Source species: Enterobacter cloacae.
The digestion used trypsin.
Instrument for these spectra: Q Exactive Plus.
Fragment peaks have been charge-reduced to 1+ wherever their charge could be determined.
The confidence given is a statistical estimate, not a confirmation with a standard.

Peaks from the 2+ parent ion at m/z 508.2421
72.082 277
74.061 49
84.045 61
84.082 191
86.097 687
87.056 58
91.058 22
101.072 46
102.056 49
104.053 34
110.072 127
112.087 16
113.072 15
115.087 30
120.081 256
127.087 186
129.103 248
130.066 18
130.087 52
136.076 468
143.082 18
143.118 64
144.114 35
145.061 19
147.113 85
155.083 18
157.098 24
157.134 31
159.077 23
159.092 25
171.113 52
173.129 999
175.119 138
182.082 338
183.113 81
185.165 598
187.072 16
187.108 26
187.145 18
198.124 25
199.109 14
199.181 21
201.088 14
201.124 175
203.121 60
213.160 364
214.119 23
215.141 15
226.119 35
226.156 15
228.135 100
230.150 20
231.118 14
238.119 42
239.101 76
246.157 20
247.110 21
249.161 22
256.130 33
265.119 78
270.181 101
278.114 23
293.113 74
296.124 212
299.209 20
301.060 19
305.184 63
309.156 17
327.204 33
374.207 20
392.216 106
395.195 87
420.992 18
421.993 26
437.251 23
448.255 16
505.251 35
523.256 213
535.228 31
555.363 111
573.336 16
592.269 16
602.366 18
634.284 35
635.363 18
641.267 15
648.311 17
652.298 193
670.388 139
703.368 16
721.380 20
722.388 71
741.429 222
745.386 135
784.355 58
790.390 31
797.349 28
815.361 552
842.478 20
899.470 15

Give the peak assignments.
74.061 [imm(T)] | 84.045 [imm(E-H2O)] | 84.082 [imm(K-NH3)] | 86.097 [imm(L/I)] | 102.056 [imm(E)] | 104.053 [imm(M)] | 129.103 [y1-H2O] | 130.087 [y1-NH3] | 136.076 [imm(Y)] | 145.061 [internal-SG] | 147.113 [y1] | 159.077 [internal-GT] | 173.129 [a2] | 183.113 [b2-H2O] | 201.124 [b2] | 230.150 [y2-H2O] | 265.119 [internal-YE-CO] | 293.113 [internal-YE] | 305.184 [y3] | 374.207 [y4-H2O] | 392.216 [y4] | 505.251 [y5-H2O] | 523.256 [y5] | 634.284 [y6-H2O] | 652.298 [y6] | 797.349 [y7-H2O] | 815.361 [y7]

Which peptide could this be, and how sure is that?
SLYEMSGTK (secure, 99%)

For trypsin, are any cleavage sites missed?
No missed cleavages.